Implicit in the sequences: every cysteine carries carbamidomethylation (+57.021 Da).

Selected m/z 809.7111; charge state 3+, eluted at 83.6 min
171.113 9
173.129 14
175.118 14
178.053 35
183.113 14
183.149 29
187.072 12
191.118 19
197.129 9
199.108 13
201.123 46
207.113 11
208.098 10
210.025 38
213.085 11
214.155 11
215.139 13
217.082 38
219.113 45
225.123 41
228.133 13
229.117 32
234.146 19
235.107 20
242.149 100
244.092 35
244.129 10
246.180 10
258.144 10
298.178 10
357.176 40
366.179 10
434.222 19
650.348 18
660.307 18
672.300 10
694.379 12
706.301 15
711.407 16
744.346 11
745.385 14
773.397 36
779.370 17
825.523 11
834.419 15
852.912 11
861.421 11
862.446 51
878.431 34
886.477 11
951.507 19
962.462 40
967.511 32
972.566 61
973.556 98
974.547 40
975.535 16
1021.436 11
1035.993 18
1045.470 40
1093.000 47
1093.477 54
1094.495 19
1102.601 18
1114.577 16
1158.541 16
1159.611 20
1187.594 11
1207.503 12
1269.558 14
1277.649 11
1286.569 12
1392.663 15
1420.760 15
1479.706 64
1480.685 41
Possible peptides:
  LQDFSDQ[+0.9840]LSDYYEKFIAESK [90%]
Calculated monoisotopic mass: 2426.1166 Da | Mass error: -2.1 ppm | Protein match: Apolipoprotein B-100 (APOB, P04114) | Protein positions: 4499-4518 | Taxon: Homo sapiens | Precursor neutral mass: 2426.111 Da | Order taken from the database: L1-Q2, S5-D6, Q7-L8, E13-K14, F15-I16, A17-E18, S19-K20
Fragment assignments:
mz,ion
214.155,a2
225.123,b2-NH3
234.146,y2
242.149,b2
357.176,b3
434.222,y4
694.379,y6
706.301,b6
852.912,y14-NH3++
861.421,y14++
951.507,y8
962.462,y16++
1035.993,y17++
1093.477,y18++
1114.577,y9
1277.649,y10
1392.663,y11
1479.706,y12

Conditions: This sample is of Homo sapiens origin. Conditions of this sample: material: depleted plasma; treatment: adalimumab; clinical group: axial spondyloarthritis, non-responder. Protease used: trypsin. Which instrument? Q Exactive HF.